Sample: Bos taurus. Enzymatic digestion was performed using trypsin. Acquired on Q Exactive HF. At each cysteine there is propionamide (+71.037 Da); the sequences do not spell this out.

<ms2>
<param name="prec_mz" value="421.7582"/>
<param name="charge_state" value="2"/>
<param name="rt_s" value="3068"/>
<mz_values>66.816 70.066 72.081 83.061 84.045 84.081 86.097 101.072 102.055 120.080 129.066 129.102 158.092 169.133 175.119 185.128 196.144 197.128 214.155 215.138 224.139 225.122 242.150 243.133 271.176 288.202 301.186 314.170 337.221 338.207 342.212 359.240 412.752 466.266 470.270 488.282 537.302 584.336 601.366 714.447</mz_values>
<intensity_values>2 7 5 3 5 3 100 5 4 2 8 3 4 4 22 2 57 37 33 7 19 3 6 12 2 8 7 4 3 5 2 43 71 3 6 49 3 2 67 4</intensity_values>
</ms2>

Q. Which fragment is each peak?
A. 175.119 y1; 288.202 y2; 359.240 y3; 488.282 y4; 601.366 y5; 301.186 y5²⁺; 714.447 y6; 242.150 b2; 158.092 y1-NH3; 271.176 y2-NH3; 342.212 y3-NH3; 470.270 y4-H2O; 584.336 y5-NH3; 224.139 b2-H2O; 225.122 b2-NH3; 337.221 b3-H2O; 338.207 b3-NH3; 466.266 b4-H2O; 537.302 b5-H2O; 101.072 a1; 214.155 a2; 412.752 prec-H2O²⁺; 185.128 int(AL); 215.138 int(LE-CO); 243.133 int(LE); 314.170 int(LEA); 84.045 immonium E-H2O; 86.097 immonium L/I; 102.055 immonium E

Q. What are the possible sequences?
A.
#1 QILEALR | near certain

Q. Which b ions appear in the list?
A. b2.

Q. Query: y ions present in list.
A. y1, y2, y3, y4, y5 and y6.

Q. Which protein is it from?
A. Peripheral plasma membrane protein CASK (CASK, A0AAA9TVT5), residues 124 to 130.